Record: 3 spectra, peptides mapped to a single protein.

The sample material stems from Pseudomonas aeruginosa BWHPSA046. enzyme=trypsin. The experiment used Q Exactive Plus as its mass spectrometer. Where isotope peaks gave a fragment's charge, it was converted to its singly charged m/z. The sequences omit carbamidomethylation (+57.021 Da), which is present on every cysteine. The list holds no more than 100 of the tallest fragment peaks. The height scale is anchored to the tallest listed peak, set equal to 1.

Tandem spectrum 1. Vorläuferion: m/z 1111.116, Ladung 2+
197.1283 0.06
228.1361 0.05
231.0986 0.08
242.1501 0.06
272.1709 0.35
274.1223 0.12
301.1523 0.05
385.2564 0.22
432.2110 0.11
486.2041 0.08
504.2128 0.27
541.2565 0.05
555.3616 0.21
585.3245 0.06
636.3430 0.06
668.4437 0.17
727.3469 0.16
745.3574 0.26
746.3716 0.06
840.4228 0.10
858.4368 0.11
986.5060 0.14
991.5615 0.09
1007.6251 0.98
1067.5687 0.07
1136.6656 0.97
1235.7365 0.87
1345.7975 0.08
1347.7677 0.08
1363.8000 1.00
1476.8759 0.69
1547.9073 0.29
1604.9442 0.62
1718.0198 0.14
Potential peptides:
1) LCTELGALQVEPLEIAVIPR (confident, 99%)
Annotated peaks: 228.14 [int(QV)] | 231.10 [int(TE)] | 242.15 [int(LQ)] | 272.17 [y2] | 274.12 [b2] | 385.26 [y3] | 486.20 [b4-H2O] | 504.21 [b4] | 555.36 [y5] | 668.44 [y6] | 727.35 [b7-H2O] | 745.36 [b7] | 840.42 [b8-H2O] | 858.44 [b8] | 986.51 [b9] | 1007.63 [y9] | 1067.57 [b10-H2O] | 1136.67 [y10] | 1235.74 [y11] | 1345.80 [y12-H2O] | 1363.80 [y12] | 1476.88 [y13] | 1547.91 [y14] | 1604.94 [y15] | 1718.02 [y16]

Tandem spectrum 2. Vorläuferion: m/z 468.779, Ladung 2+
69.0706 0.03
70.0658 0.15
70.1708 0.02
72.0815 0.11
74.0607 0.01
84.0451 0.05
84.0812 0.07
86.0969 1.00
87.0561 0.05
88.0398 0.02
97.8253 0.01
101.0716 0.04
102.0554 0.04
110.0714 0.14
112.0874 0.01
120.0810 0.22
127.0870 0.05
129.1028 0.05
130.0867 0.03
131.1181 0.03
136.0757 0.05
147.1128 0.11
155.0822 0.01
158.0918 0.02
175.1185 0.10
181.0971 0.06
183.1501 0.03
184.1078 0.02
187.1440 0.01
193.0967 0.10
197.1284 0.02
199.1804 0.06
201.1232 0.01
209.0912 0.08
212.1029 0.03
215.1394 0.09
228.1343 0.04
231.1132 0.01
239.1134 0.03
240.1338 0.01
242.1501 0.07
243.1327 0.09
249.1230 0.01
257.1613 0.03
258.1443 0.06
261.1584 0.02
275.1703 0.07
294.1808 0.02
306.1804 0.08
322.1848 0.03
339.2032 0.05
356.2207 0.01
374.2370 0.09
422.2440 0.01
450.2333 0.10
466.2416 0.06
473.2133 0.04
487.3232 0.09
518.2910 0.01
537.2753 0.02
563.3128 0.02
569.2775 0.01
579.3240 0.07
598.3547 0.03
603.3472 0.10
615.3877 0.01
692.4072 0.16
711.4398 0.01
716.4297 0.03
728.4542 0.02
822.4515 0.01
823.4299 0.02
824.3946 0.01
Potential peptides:
1) [Gln->pyro-Glu]-QPLQLVQK (confident, 99%)
Annotated peaks: 70.07 [immonium P] | 72.08 [immonium V] | 84.05 [a1] | 84.08 [immonium K-NH3] | 86.10 [immonium L/I] | 101.07 [immonium Q] | 129.10 [y1-H2O] | 130.09 [y1-NH3] | 147.11 [y1] | 181.10 [a2] | 209.09 [b2] | 228.13 [int(VQ)] | 242.15 [int(LQ)] | 257.16 [y2-H2O] | 258.14 [y2-NH3] | 275.17 [y2] | 294.18 [a3] | 339.20 [int(PLQ)] | 356.22 [y6-NH3++] | 374.24 [y3] | 450.23 [b4] | 487.32 [y4] | 563.31 [b5] | 598.35 [y5-NH3] | 615.39 [y5] | 711.44 [y6-NH3] | 728.45 [y6]

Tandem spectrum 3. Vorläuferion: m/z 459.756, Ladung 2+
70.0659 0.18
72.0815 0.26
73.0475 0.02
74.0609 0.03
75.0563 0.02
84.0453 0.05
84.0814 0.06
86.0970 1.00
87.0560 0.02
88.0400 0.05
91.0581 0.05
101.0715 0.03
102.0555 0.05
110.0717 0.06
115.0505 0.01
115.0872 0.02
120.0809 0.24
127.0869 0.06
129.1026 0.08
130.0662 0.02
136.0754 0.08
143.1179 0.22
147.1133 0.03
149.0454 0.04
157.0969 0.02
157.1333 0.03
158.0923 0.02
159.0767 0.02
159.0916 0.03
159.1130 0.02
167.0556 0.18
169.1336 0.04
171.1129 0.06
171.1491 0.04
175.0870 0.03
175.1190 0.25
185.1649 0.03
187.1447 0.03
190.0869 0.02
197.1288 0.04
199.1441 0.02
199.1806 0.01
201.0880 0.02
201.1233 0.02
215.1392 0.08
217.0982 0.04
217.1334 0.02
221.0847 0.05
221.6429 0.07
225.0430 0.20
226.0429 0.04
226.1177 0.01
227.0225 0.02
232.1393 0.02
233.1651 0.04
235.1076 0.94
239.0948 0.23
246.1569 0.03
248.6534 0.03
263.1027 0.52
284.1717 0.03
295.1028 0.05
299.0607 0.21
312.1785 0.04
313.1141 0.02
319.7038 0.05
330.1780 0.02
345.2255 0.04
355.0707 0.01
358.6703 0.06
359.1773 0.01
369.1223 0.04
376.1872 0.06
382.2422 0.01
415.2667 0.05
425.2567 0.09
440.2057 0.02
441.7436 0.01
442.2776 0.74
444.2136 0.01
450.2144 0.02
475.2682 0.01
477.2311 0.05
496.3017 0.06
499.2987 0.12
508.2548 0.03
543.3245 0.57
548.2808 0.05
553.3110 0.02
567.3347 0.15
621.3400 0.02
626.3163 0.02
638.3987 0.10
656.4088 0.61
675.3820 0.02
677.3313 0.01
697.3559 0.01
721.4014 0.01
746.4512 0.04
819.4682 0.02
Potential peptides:
1) DFLTPVAR (confident, 99%)
Annotated peaks: 70.07 [immonium P] | 72.08 [immonium V] | 74.06 [immonium T] | 86.10 [immonium L/I] | 88.04 [a1] | 120.08 [immonium F] | 143.12 [int(VA-CO)] | 158.09 [y1-NH3] | 169.13 [int(PV-CO)] | 171.11 [int(VA)] | 175.12 [y1] | 187.14 [int(LT-CO)] | 197.13 [int(PV)] | 215.14 [int(LT)] | 221.64 [y4++] | 235.11 [a2] | 246.16 [y2] | 263.10 [b2] | 319.70 [y6-H2O++] | 345.23 [y3] | 376.19 [b3] | 442.28 [y4] | 477.23 [b4] | 543.32 [y5] | 638.40 [y6-H2O] | 656.41 [y6]

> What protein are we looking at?
Homogentisate 1,2-dioxygenase (hmgA, Q9X4G0).

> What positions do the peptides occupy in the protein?
LCTELGALQVEPLEIAVIPR (161-180), DFLTPVAR (223-230), QPLQLVQK (236-243).

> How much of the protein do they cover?
covered=36; length=432 residues; coverage=8%